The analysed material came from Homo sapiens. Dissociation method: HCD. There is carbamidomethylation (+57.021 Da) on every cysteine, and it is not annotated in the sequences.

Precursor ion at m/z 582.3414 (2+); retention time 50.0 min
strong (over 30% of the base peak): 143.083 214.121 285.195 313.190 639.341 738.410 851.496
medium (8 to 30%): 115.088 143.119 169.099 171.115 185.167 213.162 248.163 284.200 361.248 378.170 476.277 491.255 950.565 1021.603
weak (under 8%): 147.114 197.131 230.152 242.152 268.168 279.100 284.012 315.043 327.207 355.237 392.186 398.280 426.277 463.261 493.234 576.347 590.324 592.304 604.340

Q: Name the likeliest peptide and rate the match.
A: AAAVIVYDITK [0.99]

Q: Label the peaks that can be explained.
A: y7 (851.496), b3 (214.121), y6 (738.410), b2 (143.083), y5 (639.341), b4 (313.190), a4 (285.195), y8 (950.565), int. IVYD (491.255), int. AV-CO (143.119), y2 (248.163), y9 (1021.603), a2 (115.088), int. VYD (378.170), int. VI (213.162), y4 (476.277), int. VI-CO (185.167), y3 (361.248), int. AV (171.115), int. AVI (284.200), b5 (426.277), int. AAV (242.152), int. AAVI (355.237), int. YDIT (493.234), int. YDI (392.186), a5 (398.280), y1 (147.114), int. YD (279.100), y2-H2O (230.152)

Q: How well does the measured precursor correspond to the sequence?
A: The calculated m/z is 582.3372, so the error is +7.3 ppm.

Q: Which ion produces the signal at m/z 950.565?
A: The signal at m/z 950.565 is annotated y8: the last 8 residues (VIVYDITK), charge 1+.

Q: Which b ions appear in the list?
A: b2, b3, b4 and b5.

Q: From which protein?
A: Ras-related protein Rab-31 (RAB31, Q13636), residues 80 to 90.